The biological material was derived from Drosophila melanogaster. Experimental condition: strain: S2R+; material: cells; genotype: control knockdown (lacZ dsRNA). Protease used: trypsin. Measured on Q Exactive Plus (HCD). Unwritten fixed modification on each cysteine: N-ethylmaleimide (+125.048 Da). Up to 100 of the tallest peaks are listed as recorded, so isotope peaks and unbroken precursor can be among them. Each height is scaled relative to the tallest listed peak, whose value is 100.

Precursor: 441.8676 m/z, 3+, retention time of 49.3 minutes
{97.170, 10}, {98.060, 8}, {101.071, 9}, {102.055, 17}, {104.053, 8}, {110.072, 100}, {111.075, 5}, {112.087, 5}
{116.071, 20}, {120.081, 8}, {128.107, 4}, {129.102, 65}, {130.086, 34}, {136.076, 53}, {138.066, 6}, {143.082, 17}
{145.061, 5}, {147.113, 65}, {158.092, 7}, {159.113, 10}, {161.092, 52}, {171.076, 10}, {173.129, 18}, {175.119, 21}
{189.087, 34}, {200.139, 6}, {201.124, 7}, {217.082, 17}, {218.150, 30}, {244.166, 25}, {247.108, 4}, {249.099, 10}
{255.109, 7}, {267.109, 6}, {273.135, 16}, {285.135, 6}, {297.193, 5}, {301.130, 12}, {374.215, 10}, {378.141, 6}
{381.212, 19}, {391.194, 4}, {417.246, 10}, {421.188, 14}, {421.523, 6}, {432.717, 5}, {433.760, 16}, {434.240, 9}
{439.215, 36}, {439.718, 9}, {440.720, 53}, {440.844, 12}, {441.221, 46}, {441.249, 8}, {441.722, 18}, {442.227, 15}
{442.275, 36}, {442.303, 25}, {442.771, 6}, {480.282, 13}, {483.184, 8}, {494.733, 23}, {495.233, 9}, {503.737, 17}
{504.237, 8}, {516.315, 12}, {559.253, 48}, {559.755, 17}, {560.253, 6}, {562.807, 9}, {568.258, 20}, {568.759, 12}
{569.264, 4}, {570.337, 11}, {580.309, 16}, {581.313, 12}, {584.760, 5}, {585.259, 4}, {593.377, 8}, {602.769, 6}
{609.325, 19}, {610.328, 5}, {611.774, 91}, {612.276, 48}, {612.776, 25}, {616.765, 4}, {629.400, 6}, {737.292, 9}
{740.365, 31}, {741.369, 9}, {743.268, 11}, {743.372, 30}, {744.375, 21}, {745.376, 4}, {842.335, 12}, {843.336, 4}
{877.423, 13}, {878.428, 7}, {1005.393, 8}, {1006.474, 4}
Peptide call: TSEEHMQ[Deamidated]VYAK
Est. probability: 99%
Modifications: deamidation on Q7
Formula: C56H86N14O21S
Calculated mass: 1322.5813 Da
Error: -0.2 ppm
Bond coverage: 10 of 10
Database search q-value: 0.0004
From protein: Vinculin (Vinc, O46037)
Organism: Drosophila melanogaster
Precursor neutral mass: 1322.581 Da
Order not shown by the fragments: none
Annotated peaks: y(1) at 147.11 | y(2) at 218.15 | y(3) at 381.21 | y(4) at 480.28 | y(5) at 609.33 | y(6) at 740.37 | y(7) at 877.42 | y(7)^2+ at 439.22 | y(8) at 1006.47 | y(8)^2+ at 503.74 | y(9)^2+ at 568.26 | y(10)^2+ at 611.77 | b(2) at 189.09 | y(1)-H2O at 129.10 | y(1)-NH3 at 130.09 | y(2)-H2O at 200.14 | y(2)-NH3 at 201.12 | y(8)-H2O^2+ at 494.73 | y(9)-H2O^2+ at 559.25 | y(10)-H2O^2+ at 602.77 | b(2)-H2O at 171.08 | a(2) at 161.09 | int. SE at 217.08 | int. EH-H2O at 249.10 | int. EH at 267.11 | int. SEEH at 483.18 | immonium E at 102.06 | immonium M at 104.05 | immonium H at 110.07 | immonium Y at 136.08 | immonium H M+1 at 111.08 | y(7)^2+ M+1 at 439.72 | y(8)-H2O^2+ M+1 at 495.23 | y(8)^2+ M+1 at 504.24 | y(9)-H2O^2+ M+1 at 559.76 | y(9)-H2O^2+ M+2 at 560.25 | y(9)^2+ M+1 at 568.76 | y(9)^2+ M+2 at 569.26 | y(5) M+1 at 610.33 | y(10)^2+ M+1 at 612.28 | y(10)^2+ M+2 at 612.78 | y(6) M+1 at 741.37 | y(7) M+1 at 878.43